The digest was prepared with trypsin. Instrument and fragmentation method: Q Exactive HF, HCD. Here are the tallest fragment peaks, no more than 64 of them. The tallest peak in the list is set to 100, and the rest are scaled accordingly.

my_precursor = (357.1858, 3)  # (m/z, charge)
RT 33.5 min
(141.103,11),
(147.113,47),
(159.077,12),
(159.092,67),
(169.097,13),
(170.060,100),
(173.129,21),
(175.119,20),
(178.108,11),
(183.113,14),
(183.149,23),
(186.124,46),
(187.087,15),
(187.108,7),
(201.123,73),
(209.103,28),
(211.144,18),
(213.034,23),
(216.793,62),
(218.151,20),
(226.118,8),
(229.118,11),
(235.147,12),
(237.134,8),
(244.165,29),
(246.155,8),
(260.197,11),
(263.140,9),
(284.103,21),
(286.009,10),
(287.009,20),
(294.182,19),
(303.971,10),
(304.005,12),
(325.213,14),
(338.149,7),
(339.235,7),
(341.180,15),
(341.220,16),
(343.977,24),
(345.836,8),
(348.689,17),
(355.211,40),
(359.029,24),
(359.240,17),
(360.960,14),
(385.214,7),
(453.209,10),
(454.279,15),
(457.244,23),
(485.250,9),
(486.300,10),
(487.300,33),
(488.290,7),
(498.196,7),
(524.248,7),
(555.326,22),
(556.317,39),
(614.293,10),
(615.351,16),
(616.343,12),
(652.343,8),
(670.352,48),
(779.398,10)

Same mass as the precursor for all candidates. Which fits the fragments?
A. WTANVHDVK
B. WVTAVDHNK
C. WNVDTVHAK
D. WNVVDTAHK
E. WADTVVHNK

C (WNVDTVHAK).

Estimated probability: 99%
Fragment matches: 147.113: y1, 218.151: y2, 355.211: y3, 178.108: y3^2, 454.279: y4, 555.326: y5, 670.352: y6, 385.214: y7^2, 201.123: y2-NH3, 652.343: y6-H2O, 284.103: b2-NH3, 498.196: b4-NH3, 453.209: internal-DTVH, 159.092: imm(W)